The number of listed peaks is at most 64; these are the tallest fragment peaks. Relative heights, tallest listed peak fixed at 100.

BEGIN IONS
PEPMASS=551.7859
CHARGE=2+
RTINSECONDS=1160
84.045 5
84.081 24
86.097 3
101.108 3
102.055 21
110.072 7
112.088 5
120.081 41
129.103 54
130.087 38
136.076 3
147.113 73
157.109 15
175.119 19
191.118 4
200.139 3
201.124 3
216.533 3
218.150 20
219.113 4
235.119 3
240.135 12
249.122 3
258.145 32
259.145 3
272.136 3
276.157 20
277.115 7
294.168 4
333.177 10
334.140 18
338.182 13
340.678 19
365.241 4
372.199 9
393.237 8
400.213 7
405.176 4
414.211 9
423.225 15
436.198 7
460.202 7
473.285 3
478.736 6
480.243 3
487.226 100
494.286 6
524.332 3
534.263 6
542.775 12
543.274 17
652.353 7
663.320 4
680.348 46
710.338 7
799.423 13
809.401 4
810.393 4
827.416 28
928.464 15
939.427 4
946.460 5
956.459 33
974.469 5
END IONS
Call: RHVTGEFEK - 0.99
Modifications: none
Error: +0.5 ppm
Explained intensity: 71%
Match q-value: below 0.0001
Protein: GTP-binding nuclear protein (RAN, D7G7A6)
Location: 26-34
Observed mass: 1101.557 Da
Marked peaks: 84.045 is Imm-E-H2O; 84.081 is Imm-K-NH3; 101.108 is Imm-K; 102.055 is Imm-E; 110.072 is Imm-H; 112.088 is Imm-R-NH3; 120.081 is Imm-F; 129.103 is y(1)-H2O; 130.087 is y(1)-NH3; 147.113 is y(1); 201.124 is internal VT; 258.145 is y(2)-H2O; 276.157 is y(2); 294.168 is b(2); 334.140 is internal GEF; 338.182 is internal HVT; 340.678 is b(6)^2; 365.241 is a(3); 393.237 is b(3); 414.211 is b(7)^2; 423.225 is y(3); 478.736 is b(8)^2; 494.286 is b(4); 534.263 is y(4)-H2O; 542.775 is precursor-H2O^2; 543.274 is precursor-NH3^2; 652.353 is a(6); 663.320 is b(6)-NH3; 680.348 is b(6); 710.338 is y(6); 799.423 is a(7); 809.401 is y(7); 810.393 is b(7)-NH3; 827.416 is b(7); 928.464 is y(8)-H2O; 939.427 is b(8)-NH3; 946.460 is y(8); 956.459 is b(8)

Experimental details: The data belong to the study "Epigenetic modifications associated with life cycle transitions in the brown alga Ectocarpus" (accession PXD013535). The biological source of the sample is Ectocarpus siliculosus. Recorded for this sample: strain: Ec32; material: histones from isolated nuclei; extract: acid-extracted histones, SDS-PAGE gel band, protease digest. Cleavage enzyme: trypsin. These are HCD spectra acquired on Q Exactive HF-X.